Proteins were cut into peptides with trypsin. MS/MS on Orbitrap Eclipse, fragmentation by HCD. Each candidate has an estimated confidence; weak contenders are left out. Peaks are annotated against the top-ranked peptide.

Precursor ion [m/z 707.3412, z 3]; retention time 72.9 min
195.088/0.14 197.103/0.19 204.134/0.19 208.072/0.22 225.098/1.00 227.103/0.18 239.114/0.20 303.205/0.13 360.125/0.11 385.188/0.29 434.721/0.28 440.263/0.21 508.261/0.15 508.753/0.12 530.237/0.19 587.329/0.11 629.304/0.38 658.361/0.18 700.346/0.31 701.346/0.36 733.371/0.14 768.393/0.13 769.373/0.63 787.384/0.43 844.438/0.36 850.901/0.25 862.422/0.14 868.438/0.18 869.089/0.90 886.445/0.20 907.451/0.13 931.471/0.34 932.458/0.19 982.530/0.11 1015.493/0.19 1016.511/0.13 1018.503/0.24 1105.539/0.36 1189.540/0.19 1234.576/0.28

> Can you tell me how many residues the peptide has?
Length: 21 residues.

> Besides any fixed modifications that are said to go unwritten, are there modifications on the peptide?
None to report.

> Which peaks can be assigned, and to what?
204.134 is y2, 239.114 is b2, 303.205 is y3, 385.188 is b8-H2O++, 434.721 is b9-H2O++, 440.263 is y4, 530.237 is b5, 587.329 is y5, 629.304 is b6, 658.361 is y6, 700.346 is b7, 701.346 is p-H2O+++, 769.373 is b8-H2O, 787.384 is b8, 844.438 is y8, 868.438 is b9-H2O, 886.445 is b9, 931.471 is y9, 932.458 is y19-H2O++, 1015.493 is b10, 1018.503 is y10, 1105.539 is y11, 1189.540 is b12, 1234.576 is y12

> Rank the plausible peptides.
{"HTFSGVASVESSSGEAFHVGK": "99%"}

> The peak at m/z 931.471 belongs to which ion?
That's y9 at m/z 931.471, in other words the last 9 residues (SGEAFHVGK), charge 1+.

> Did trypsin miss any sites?
No.

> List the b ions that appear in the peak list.
b2, b5, b6, b7, b8, b9, b10 and b12.

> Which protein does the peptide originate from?
Alpha-2-HS-glycoprotein (AHSG, P12763, Bos taurus), residues 313 to 333.